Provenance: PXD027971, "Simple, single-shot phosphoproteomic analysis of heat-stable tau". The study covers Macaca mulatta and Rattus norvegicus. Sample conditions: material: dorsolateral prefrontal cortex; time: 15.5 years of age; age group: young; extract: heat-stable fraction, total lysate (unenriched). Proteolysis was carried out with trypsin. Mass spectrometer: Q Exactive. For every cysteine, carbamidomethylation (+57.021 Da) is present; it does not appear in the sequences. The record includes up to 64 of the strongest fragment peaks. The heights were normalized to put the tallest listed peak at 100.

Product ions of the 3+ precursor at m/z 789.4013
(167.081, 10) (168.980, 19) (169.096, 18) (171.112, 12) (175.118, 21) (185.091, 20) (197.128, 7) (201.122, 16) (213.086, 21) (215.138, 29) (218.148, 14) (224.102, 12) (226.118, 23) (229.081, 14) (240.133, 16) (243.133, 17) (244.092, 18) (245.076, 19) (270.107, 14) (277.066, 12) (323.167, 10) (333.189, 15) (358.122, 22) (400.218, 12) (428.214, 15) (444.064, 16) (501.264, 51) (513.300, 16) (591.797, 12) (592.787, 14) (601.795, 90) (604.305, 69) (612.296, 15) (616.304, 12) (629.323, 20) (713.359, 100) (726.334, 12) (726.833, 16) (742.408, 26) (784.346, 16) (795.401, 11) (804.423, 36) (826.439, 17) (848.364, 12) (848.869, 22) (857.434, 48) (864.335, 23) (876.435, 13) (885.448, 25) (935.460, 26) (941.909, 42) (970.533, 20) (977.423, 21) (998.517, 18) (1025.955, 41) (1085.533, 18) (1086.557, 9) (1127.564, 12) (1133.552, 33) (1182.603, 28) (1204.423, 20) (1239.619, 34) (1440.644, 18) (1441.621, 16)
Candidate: IKGDVPSMGLEGPDIDLQGPEAK - confident
Intensity explained: 27%
Bond coverage: 12 of 22
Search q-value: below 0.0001
Neutral mass: 2365.182 Da
Interpreted peaks: y_5 at 501.264, y_8 at 857.434, y_12 at 1239.619, y_11 at 1182.603, y_7 at 742.408, b_9 at 885.448, y_9 at 970.533, y_6 at 629.323, b_10 at 998.517, y_10 at 1085.533, b_5 at 513.300, y_2-NH3 at 201.122, y_6-NH3 at 612.296, y_2 at 218.148, int GPD at 270.107, b_11 at 1127.564, y_11++ at 591.797, int KGDV at 400.218